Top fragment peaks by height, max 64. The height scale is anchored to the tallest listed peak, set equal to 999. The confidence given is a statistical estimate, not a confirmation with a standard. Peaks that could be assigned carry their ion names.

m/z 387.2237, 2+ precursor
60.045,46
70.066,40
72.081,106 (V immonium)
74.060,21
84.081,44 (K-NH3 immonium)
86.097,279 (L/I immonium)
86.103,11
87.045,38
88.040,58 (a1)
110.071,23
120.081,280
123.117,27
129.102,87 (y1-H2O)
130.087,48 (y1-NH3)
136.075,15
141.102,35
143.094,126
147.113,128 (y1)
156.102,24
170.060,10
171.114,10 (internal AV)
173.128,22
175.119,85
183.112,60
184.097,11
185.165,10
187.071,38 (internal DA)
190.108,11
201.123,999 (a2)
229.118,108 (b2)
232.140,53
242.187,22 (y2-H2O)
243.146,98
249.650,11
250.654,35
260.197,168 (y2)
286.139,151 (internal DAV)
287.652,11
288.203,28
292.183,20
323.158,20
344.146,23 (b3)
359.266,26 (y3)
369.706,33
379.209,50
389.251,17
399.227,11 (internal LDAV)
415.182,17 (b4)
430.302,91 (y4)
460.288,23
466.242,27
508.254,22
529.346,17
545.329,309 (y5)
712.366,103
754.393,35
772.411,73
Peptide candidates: {"DLDAVLK": "99%"}
Monoisotopic mass: 772.4331 Da; Bonds covered: 5 of 6; Stretches of unproven order: D1-L2

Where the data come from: The sample was taken from Arabidopsis thaliana. Experimental condition: strain: Col-0; material: root; treatment: biotin 150 µM, 1 h; extract: streptavidin pull-down of biotinylated proteins. The protein sample was treated with trypsin for digestion. The instrument was Q Exactive HF. Where isotope peaks gave a fragment's charge, it was converted to its singly charged m/z.